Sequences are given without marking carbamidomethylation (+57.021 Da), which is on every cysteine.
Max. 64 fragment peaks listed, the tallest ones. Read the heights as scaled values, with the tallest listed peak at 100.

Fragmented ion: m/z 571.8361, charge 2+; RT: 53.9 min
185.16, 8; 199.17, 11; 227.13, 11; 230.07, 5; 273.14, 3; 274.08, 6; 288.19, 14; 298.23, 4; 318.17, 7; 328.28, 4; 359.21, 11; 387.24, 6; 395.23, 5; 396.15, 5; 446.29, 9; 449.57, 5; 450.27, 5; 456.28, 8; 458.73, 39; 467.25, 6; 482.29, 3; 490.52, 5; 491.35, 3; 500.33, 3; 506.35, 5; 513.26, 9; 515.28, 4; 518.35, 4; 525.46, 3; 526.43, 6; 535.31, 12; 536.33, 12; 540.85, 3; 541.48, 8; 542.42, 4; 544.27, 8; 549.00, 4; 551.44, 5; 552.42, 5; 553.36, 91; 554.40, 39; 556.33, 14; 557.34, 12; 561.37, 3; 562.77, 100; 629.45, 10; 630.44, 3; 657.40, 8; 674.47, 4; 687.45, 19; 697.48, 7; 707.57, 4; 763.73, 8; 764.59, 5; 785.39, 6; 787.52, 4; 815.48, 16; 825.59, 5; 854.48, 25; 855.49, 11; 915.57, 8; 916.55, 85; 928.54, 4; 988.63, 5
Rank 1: LITQIQQYK(+8.01) (0.99)
Modifications: a heavy SILAC label on K9 | Calculated mass: 1141.6587 Da | Mass error: -0.9 ppm | Matched intensity: 46% | Cleavages seen: 7 of 8 | Observed mass: 1141.658 Da | Residues whose order the peaks leave open: I5-Q6
Annotation: {"a2": 199.17, "b2": 227.13, "y2": 318.17, "b3": 328.28, "y3": 446.29, "b4": 456.28, "y7^2": 458.73, "y8^2": 515.28, "b5-18": 551.44, "b5-17": 552.42, "y4-18": 556.33, "parent-18^2": 562.77, "y5": 687.45, "b6": 697.48, "y6": 815.48, "b7": 825.59, "y7": 916.55, "b8": 988.63}

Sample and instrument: The sample analysed here came from Staphylococcus aureus subsp. aureus str. Newman. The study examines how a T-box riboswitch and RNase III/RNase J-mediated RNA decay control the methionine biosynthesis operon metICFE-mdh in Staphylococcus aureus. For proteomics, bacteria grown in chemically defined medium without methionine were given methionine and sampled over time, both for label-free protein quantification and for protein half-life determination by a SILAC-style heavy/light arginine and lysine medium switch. Digested with trypsin. MS2 fragmentation method: CID. Low-resolution MS/MS; allow 0.5 m/z on fragment masses.